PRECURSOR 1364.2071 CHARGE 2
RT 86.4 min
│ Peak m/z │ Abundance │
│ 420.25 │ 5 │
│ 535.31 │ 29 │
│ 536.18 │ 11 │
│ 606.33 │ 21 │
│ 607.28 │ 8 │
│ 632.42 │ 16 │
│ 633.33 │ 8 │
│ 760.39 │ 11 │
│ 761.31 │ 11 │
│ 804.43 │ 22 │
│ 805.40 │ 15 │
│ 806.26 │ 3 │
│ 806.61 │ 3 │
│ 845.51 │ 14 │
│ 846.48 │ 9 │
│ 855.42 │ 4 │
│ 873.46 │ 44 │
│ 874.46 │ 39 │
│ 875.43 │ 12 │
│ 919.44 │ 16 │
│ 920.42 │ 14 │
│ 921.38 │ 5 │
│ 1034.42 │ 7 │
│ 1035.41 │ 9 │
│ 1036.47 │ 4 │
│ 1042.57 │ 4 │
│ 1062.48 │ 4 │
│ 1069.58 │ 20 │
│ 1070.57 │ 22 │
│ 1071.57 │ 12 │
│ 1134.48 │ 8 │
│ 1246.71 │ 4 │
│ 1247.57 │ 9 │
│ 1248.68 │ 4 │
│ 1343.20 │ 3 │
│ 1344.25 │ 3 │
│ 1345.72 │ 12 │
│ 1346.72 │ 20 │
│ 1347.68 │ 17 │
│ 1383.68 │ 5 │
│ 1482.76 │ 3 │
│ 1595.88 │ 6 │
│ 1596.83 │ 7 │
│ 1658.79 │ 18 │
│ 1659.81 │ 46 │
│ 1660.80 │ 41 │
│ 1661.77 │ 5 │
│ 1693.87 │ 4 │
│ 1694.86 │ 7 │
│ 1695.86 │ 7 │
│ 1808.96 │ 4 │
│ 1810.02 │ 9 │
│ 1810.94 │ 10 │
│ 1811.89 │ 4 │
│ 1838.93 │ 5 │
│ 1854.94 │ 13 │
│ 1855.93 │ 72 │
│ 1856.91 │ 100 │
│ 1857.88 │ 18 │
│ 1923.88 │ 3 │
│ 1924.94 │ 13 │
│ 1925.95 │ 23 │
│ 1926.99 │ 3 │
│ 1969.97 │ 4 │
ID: (tmtpro)-DDAPGIPVPTDVLVDDGDTVTVGR
How sure: 99%
Modifications: a TMTpro tag on the N-terminus | Calculated monoisotopic mass: 2726.3935 Da | Precursor error: +2.2 ppm | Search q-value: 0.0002 | Measured neutral mass: 2726.400 Da
Identified fragments: 420.25 = b1; 535.31 = b2; 536.18 = b2 iso1; 606.33 = b3; 607.28 = b3 iso1; 632.42 = y6; 633.33 = y6 iso1; 760.39 = b5; 804.43 = y8; 845.51 = a6; 855.42 = b6-H2O; 873.46 = b6; 919.44 = y9; 1034.42 = y10; 1069.58 = b8; 1246.71 = y12; 1345.72 = y13; 1658.79 = y16; 1693.87 = b14; 1808.96 = b15; 1854.94 = y18; 1923.88 = b16

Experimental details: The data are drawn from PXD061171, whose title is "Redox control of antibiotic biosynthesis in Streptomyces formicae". The sample comes from Streptomyces formicae. Recorded for this sample: material: whole-cell biomass; medium: SFM agar; time: 5 days growth. Proteolysis was carried out with trypsin. Spectra were recorded on Orbitrap Eclipse using CID fragmentation. Fragments were measured at unit resolution, so match them within 0.5 m/z.